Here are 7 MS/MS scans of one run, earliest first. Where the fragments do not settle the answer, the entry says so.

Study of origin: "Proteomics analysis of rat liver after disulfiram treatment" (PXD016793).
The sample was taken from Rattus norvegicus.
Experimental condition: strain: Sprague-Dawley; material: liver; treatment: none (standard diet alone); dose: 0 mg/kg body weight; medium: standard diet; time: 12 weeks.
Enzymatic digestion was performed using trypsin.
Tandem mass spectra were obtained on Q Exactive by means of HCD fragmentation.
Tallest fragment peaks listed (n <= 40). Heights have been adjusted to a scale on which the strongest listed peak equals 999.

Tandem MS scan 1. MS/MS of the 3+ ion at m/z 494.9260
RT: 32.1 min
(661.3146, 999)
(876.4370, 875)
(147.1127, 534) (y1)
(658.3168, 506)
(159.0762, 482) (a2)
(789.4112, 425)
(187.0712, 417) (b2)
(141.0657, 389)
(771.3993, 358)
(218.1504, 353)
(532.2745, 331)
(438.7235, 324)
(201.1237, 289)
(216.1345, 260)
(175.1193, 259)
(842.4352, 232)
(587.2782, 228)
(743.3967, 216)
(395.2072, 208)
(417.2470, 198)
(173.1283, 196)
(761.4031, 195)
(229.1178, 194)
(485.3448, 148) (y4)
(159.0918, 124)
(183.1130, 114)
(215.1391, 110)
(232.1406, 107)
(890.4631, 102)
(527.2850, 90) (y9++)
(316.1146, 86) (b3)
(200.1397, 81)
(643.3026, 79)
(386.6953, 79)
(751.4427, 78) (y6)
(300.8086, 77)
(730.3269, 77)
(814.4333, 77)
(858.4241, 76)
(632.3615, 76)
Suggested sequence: GEELSSQHEPLKK isolated at M+1 - confident
Calculated monoisotopic mass: 1480.7522 Da; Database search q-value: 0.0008; From protein: Solute carrier organic anion transporter family member 2B1 (Slco2b1, Q9JHI3); Order not shown by the fragments: G1-E2, S5-Q7, H8-E9, P10-K12

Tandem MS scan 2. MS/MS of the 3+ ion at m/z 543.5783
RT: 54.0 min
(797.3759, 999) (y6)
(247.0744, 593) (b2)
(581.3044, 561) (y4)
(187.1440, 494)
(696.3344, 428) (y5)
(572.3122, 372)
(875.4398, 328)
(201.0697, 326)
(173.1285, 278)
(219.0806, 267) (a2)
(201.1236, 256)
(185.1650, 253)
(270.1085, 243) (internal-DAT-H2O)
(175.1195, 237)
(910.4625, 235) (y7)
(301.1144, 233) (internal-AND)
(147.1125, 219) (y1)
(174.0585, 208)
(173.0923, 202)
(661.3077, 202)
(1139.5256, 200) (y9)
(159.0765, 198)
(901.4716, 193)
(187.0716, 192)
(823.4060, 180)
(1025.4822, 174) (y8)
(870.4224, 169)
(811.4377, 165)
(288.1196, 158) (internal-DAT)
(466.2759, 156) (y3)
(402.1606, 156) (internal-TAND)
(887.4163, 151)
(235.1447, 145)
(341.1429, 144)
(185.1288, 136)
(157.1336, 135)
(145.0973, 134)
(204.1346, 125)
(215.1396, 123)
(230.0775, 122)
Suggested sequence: MDATANDITN(+0.98)DRYK - confident
Calculated monoisotopic mass: 1627.7148 Da; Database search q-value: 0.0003; From protein: Protein disulfide-isomerase A4 (Pdia4, P38659); Order not shown by the fragments: M1-D2, A3-A5, R12-Y13

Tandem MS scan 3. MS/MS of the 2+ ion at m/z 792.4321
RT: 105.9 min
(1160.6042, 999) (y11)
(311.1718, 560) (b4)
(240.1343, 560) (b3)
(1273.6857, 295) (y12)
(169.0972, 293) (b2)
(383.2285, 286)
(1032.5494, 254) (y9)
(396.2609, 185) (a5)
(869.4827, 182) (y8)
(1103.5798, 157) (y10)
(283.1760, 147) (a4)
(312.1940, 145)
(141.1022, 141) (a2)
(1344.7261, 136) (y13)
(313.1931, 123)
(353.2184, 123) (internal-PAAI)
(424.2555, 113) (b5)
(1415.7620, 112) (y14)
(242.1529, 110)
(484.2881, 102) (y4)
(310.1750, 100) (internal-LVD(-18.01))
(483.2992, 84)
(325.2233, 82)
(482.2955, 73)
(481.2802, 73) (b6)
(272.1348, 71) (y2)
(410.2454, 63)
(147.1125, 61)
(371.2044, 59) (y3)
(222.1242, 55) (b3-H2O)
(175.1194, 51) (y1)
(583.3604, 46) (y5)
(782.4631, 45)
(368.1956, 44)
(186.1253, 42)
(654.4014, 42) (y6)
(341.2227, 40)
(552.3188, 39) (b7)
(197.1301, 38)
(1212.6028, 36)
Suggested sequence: APAAIGAYSQAVLVD(-18.01)R - fairly confident
Calculated monoisotopic mass: 1582.8467 Da; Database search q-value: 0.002; Order not shown by the fragments: A1-P2, S9-Q10

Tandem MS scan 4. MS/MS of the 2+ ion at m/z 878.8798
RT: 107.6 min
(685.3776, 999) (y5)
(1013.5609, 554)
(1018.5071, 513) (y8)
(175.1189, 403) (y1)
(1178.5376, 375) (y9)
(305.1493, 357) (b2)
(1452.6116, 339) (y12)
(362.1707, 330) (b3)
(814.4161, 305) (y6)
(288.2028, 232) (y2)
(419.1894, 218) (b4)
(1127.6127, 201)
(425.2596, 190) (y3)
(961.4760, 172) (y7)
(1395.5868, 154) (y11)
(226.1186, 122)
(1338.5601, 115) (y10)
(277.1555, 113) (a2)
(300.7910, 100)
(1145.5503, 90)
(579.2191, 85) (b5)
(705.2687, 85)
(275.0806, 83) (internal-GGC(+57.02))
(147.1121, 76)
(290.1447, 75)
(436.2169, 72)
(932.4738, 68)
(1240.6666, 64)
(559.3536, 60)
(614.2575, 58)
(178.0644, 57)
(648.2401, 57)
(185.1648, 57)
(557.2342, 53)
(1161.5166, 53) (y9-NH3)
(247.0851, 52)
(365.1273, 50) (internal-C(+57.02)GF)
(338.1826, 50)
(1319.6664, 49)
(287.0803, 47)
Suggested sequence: (+27.99)-YIGGC(+57.02)C(+57.02)GFEPYHIR - fairly confident
Calculated monoisotopic mass: 1755.7497 Da; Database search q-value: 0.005; Order not shown by the fragments: Y1-I2, P10-Y11

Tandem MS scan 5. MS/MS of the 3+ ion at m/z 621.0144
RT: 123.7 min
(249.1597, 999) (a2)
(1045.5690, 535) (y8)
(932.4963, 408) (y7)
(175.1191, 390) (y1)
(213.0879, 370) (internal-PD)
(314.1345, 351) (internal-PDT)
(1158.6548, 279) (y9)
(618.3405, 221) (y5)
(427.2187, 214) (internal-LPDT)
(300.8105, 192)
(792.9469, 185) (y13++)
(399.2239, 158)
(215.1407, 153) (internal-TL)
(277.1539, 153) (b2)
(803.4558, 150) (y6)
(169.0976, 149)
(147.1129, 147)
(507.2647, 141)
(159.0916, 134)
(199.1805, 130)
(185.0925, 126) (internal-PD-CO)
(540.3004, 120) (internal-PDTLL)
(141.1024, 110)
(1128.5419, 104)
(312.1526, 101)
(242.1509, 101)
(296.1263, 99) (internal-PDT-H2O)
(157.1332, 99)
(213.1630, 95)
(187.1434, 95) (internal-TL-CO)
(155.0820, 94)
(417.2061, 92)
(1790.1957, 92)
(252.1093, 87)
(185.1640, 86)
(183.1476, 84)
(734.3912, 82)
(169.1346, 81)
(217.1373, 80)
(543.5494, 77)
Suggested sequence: YLPDTLLLEK(+57.02)C(+57.02)GLLR - leaning

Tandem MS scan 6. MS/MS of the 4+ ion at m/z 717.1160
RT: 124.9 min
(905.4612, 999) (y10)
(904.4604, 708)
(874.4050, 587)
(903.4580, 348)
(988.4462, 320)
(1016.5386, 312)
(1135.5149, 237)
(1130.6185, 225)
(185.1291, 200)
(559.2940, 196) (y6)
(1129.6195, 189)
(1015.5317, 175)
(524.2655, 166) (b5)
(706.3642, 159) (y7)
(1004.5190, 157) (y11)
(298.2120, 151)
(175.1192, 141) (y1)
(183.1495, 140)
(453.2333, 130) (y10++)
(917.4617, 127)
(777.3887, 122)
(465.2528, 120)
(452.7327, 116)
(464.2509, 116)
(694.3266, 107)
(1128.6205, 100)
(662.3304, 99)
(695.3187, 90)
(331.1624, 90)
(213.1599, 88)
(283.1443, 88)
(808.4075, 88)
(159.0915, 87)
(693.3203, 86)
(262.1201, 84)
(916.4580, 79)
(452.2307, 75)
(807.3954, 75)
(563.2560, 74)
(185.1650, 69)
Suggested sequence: HGVVMPDANKENTLNQLVGAAFGAAGQR - fairly confident
Calculated monoisotopic mass: 2864.4352 Da; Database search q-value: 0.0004; From protein: Methylmalonate-semialdehyde/malonate-semialdehyde dehydrogenase [acylating], mitochondrial (Aldh6a1, Q02253); Order not shown by the fragments: H1-M5, P6-L17, G19-A21, G23-Q27

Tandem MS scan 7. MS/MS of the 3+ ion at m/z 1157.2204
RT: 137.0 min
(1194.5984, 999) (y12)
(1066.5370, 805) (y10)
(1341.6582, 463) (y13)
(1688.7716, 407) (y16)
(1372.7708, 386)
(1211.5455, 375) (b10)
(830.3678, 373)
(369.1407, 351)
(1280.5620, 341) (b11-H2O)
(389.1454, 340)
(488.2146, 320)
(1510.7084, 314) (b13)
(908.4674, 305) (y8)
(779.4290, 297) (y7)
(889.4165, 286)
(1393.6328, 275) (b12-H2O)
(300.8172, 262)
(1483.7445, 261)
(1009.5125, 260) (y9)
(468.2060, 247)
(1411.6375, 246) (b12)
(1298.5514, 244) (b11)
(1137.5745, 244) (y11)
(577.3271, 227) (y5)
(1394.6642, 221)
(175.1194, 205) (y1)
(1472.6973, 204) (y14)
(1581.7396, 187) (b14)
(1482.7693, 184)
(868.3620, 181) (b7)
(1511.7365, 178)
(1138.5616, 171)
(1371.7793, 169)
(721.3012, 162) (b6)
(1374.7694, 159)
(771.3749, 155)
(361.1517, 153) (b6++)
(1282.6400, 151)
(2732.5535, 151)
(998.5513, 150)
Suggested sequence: HNPQS(+27.99)EFTLESLVATVTDMFGAGTETTSTTLR - leaning